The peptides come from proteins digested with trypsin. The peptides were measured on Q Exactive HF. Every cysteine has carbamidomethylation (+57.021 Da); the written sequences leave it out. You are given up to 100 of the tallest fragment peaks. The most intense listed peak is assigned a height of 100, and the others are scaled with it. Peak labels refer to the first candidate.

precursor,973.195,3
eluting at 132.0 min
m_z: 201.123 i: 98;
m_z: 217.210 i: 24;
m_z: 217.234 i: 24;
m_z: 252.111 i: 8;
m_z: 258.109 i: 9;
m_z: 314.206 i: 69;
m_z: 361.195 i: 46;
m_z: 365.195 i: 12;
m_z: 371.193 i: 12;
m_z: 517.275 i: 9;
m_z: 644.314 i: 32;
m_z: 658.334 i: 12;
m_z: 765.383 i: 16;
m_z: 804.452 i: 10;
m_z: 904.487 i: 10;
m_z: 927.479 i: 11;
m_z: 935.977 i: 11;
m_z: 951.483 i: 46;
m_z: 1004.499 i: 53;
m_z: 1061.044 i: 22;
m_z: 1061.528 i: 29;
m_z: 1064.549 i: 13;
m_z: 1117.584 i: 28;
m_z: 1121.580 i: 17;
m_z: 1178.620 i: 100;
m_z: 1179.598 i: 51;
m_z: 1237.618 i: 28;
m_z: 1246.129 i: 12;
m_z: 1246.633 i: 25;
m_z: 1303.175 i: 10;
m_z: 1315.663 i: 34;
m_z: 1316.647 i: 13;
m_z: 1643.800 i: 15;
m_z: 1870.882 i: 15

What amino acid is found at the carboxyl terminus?
Arginine (R)

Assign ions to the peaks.
517.275 y5, 765.383 y7 +FT, 951.483 y9 +SV, 1064.549 y10 +I, 1121.580 y11 +G, 1178.620 y12 +G, 1315.663 y13 +H, 658.334 y13^2, 1643.800 y16 +AQE, 935.977 y18^2 +NI, 1004.499 y19^2 +H, 1061.044 y20^2 +I, 1117.584 y21^2 +L, 1246.129 y23^2 +QE, 201.123 b2 +TV, 314.206 b3 +L, 927.479 b17^2, 1237.618 y23-NH3^2, 258.109 internal QE, 371.193 internal IQE, 1246.633 y23^2+i

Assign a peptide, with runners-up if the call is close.
TVLIQELIHNIAQEHGGISVFTGVGER (0.90)

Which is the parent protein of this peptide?
ATP synthase subunit beta (atpD, P95789), residues 162 to 188.

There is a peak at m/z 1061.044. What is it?
Ion y20^2 is the peak at m/z 1061.044: the last 20 residues (IHNIAQEHGGISVFTGVGER), charge 2+.

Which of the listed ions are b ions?
b2, b3 and b17.